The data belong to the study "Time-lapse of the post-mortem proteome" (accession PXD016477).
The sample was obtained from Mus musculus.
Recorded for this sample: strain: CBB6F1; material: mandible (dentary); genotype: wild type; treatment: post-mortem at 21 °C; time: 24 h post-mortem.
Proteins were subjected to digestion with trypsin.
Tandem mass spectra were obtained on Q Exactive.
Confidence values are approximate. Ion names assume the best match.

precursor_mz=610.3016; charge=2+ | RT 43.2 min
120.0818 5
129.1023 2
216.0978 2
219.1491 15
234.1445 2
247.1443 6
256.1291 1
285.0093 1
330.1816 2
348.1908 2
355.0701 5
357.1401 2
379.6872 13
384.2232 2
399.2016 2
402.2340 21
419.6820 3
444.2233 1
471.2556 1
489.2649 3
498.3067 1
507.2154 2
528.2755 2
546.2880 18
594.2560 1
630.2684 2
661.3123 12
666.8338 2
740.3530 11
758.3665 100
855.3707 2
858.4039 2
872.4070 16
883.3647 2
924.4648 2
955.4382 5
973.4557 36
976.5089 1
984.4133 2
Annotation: 758.3665 -> y8; 973.4557 -> y10; 402.2340 -> y4; 546.2880 -> y6; 872.4070 -> y9; 219.1491 -> a2; 379.6872 -> y8^2; 661.3123 -> y7; 740.3530 -> y8-H2O; 247.1443 -> b2; 955.4382 -> y10-H2O; 120.0818 -> F immonium; 489.2649 -> y5; 216.0978 -> internal-TN; 528.2755 -> y6-H2O; 357.1401 -> internal-PDGS; 348.1908 -> b3; 129.1023 -> y1-H2O; 330.1816 -> b3-H2O; 234.1445 -> y2; 384.2232 -> y4-H2O; 444.2233 -> b4-H2O; 256.1291 -> internal-SPA; 471.2556 -> y5-H2O
Suggested sequence: FVTNPDGSPASK
Confidence: 0.99
Next best: nothing close
PTMs: none
Calculated monoisotopic mass: 1218.5881 Da
Precursor mass error: +0.5 ppm
Explained intensity: 90%
Backbone bonds with an ion: 8 of 11
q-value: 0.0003
Protein's organism: Mus musculus
Observed mass: 1218.589 Da
Peptide ends: one end was not made by the enzyme